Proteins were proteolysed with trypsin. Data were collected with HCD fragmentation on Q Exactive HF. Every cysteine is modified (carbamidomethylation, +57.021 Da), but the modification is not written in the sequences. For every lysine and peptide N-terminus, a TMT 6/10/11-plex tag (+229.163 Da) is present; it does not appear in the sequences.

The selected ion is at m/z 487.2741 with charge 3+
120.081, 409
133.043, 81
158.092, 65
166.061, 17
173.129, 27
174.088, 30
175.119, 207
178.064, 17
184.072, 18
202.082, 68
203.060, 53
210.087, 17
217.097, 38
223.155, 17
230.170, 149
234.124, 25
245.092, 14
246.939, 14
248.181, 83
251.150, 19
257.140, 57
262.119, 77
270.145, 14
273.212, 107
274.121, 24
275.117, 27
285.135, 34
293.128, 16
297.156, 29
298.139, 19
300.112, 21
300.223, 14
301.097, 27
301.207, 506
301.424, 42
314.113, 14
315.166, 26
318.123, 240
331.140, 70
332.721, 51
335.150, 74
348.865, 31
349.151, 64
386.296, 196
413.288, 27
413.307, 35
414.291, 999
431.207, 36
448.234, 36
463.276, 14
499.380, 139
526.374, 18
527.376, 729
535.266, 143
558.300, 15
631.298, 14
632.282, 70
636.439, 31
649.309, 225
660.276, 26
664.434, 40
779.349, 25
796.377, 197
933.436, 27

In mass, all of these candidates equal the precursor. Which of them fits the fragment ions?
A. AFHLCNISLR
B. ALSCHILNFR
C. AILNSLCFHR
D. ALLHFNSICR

Candidate D.

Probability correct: 99%
Peak assignments:
414.29 → b2
527.38 → b3
301.21 → b1
120.08 → immonium F
318.12 → y2-NH3
649.31 → y5
175.12 → y1
796.38 → y6
386.30 → a2
230.17 → intact tag
535.27 → y4
499.38 → a3
273.21 → a1
133.04 → immonium C(cam)
262.12 → int. FN
335.15 → y2
632.28 → y5-NH3
331.14 → int. FNS-H2O
202.08 → int. NS
158.09 → y1-NH3
349.15 → int. FNS
257.14 → int. HF-CO
332.72 → b4++
664.43 → b4
448.23 → y3
431.21 → y3-NH3
285.14 → int. HF
636.44 → a4
174.09 → int. NS-CO
297.16 → int. NSI-H2O
933.44 → y7
315.17 → int. NSI
779.35 → y6-NH3
234.12 → int. FN-CO
274.12 → int. IC
251.15 → int. LH
184.07 → int. NS-H2O
223.16 → int. LH-CO
463.28 → b6++
631.30 → y5-H2O